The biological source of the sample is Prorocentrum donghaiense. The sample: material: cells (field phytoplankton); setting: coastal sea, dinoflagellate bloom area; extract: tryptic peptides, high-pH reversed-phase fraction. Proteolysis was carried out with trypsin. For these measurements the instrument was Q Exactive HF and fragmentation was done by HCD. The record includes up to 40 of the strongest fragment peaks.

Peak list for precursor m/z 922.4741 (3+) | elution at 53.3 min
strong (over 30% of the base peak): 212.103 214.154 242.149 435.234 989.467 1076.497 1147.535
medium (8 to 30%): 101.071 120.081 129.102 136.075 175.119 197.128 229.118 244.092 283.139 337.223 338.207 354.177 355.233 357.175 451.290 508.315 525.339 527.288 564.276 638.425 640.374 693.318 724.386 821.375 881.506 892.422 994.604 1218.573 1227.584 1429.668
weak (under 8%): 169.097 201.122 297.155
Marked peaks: a1 at 101.071 | imm(Y) at 136.075 | int(PA) at 169.097 | y1 at 175.119 | int(DL-CO) at 201.122 | int(NP) at 212.103 | a2 at 214.154 | int(DL) at 229.118 | b2 at 242.149 | int(QD) at 244.092 | int(PNA) at 283.139 | int(PAQ) at 297.155 | b3-H2O at 337.223 | b3-NH3 at 338.207 | int(PNAA) at 354.177 | b3 at 355.233 | int(IQD) at 357.175 | y3 at 435.234 | b4-NH3 at 451.290 | b5-NH3 at 508.315 | b5 at 525.339 | y4 at 564.276 | b6 at 638.425 | y5 at 693.318 | y6 at 821.375 | b8 at 881.506 | y7 at 892.422 | y8 at 989.467 | y9 at 1076.497 | y10 at 1147.535 | y11 at 1218.573 | y13 at 1429.668
Best candidate: QILLGIQDLLDNPNAASPAQEEPYR (99%)
Modified residues: none | Chemical formula: C121H193N33O41 | Error: -1.0 ppm | Cleavages seen: 16 of 24 | Protein match: UBC core domain-containing protein (PCOR1329_LOCUS27671, A0ABN9SBF3) | Neutral mass: 2764.400 Da